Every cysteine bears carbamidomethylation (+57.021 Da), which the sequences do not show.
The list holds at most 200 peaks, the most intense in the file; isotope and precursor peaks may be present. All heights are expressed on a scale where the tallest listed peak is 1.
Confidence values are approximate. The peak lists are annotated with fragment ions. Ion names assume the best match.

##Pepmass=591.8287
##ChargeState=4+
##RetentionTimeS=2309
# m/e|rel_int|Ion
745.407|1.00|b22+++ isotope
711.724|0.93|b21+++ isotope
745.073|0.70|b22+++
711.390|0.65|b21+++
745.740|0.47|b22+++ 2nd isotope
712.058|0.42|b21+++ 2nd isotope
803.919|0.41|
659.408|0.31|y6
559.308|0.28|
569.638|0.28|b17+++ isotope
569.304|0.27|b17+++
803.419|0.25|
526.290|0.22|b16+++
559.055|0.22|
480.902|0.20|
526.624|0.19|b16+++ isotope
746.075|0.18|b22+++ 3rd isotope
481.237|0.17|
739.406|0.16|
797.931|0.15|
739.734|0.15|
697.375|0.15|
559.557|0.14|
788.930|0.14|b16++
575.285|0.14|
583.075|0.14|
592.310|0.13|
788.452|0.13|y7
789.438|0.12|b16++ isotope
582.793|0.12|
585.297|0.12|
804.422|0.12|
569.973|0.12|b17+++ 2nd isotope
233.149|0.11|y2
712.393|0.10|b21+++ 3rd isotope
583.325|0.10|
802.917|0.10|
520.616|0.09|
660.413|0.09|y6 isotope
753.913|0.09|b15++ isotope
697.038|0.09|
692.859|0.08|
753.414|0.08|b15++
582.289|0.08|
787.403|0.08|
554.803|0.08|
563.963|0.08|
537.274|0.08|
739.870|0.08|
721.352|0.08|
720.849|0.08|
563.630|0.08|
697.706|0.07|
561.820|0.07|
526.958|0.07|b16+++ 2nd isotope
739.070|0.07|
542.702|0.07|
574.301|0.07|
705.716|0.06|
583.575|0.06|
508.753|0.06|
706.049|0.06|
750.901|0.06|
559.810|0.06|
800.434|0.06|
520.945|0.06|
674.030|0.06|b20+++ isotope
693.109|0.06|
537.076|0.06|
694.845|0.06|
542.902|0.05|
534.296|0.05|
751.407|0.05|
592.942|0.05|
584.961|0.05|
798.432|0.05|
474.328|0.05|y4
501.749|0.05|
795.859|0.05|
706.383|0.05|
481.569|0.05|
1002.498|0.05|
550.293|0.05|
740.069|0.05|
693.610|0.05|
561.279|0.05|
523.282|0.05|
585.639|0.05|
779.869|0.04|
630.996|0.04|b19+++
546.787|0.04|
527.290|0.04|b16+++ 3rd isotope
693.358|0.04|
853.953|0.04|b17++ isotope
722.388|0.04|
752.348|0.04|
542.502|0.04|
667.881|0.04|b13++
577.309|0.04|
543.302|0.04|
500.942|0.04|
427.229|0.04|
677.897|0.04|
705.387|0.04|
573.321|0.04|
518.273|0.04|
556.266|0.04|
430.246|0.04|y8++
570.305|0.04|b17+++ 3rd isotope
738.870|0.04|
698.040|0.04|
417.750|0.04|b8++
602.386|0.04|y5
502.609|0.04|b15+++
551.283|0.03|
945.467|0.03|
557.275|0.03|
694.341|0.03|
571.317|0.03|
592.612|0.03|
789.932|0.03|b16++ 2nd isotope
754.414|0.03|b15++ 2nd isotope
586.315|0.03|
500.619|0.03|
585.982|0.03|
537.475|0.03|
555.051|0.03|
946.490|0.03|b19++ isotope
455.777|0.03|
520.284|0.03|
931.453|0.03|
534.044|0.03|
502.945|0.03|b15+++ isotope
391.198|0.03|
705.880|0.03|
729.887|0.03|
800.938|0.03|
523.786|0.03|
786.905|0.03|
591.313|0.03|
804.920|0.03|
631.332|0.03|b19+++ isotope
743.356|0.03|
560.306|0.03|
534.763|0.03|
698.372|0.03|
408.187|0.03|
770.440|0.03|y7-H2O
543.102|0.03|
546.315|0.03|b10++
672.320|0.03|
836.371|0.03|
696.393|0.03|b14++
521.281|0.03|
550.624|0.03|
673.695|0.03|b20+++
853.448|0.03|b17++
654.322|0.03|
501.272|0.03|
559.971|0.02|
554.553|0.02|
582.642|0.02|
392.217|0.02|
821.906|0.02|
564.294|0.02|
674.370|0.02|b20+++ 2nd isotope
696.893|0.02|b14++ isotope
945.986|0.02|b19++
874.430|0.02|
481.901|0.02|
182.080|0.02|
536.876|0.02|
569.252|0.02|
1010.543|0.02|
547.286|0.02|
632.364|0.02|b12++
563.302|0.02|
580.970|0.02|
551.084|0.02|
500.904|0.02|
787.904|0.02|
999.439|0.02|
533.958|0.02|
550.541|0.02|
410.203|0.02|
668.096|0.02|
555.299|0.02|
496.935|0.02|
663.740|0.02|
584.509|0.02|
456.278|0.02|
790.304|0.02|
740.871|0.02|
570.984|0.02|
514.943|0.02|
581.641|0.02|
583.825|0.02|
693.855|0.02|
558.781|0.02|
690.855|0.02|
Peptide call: HRLATAAIEKTAAGNAEGQKITL (confidence 90%)
Modified residues: none | Matched intensity: 47% | Protein: H(+)-transporting two-sector ATPase (CHLRE_10g461050v5, A8I164) | Position in protein: 542-564 | Organism: Chlamydomonas reinhardtii | Observed mass: 2363.286 Da | Order not shown by the fragments: H1-I8, E9-K10, T11-A12

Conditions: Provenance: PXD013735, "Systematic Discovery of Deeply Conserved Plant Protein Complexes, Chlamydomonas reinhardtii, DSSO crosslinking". The sample was obtained from Chlamydomonas reinhardtii. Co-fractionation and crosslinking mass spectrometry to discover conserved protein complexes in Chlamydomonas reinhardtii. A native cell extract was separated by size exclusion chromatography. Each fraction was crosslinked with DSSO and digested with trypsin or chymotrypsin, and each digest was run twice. Sample conditions: run type: fraction series; strain: UTEX 90; material: whole-cell native extract; treatment: DSSO crosslinking (0.5 mM, 1 hour); extract: size exclusion chromatography fraction of native extract; fraction: SEC fraction 19. The protease used was chymotrypsin. Instrument: Orbitrap Fusion Lumos, CID.